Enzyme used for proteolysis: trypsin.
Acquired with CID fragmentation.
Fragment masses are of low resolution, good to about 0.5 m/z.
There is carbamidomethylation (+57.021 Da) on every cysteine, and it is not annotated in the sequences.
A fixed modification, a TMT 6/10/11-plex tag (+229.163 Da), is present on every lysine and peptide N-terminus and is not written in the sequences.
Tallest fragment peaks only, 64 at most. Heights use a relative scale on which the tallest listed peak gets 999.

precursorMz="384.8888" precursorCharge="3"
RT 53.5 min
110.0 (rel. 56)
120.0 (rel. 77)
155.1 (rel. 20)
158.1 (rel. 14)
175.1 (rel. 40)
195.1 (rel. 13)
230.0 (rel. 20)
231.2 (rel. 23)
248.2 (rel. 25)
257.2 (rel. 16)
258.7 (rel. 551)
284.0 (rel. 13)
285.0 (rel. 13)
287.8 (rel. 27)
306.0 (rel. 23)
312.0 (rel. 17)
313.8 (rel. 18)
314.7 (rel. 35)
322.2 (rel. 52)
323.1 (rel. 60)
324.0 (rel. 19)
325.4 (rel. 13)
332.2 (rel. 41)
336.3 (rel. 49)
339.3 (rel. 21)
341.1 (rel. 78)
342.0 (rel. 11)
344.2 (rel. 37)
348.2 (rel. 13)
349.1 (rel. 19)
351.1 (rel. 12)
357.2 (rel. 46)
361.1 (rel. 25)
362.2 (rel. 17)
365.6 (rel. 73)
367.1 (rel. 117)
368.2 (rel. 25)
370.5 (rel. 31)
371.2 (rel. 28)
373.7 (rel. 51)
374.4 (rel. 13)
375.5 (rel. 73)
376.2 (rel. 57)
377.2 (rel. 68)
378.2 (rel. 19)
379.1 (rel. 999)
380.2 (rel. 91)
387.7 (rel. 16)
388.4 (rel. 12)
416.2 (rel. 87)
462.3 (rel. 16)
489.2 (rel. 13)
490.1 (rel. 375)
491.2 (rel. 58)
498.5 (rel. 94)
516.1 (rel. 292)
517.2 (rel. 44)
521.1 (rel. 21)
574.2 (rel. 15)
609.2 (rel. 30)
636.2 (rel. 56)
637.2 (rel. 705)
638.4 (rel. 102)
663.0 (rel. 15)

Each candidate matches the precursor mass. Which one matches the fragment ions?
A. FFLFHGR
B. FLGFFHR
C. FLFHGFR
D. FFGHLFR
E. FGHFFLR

Choice C, FLFHGFR.

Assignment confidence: 0.99
What each peak is: 175.1 [y1]; 322.2 [y2]; 379.1 [y3]; 516.1 [y4]; 258.7 [y4++]; 332.2 [y5++]; 377.2 [b1]; 637.2 [b3]; 416.2 [b5++]; 361.1 [y3-H2O]; 490.1 [b2 or b6++]; 110.0 [imm H]; 120.0 [imm F]; 378.2 [b1 13C]; 380.2 [y3 13C]; 517.2 [y4 13C]; 638.4 [b3 13C]